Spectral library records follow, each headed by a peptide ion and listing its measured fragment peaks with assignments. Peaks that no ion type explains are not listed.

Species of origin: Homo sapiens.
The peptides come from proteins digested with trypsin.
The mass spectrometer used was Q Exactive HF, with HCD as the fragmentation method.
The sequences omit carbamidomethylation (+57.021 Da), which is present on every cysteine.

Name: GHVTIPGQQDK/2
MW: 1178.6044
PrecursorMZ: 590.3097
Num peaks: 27
101.071 2 imm Q
110.072 35 imm H
129.103 8 y1-H2O
130.087 3 y1-NH3
147.113 5 y1
167.093 18 a2
195.088 100 b2
237.134 4 internal-HV
262.140 2 y2
276.145 2 b3-H2O
283.140 7 internal-PGQ
294.156 23 b3
372.189 3 y3-H2O
373.171 4 y3-NH3
377.193 14 b4-H2O
390.198 2 y3
395.203 10 b4
411.199 9 internal-PGQQ
490.278 7 b5-H2O
526.227 12 internal-PGQQD
575.279 5 y5
654.321 4 y6-H2O
655.308 6 y6-NH3
672.332 61 y6
785.412 5 y7
886.465 9 y8
985.534 9 y9
Certainty: secure, 99%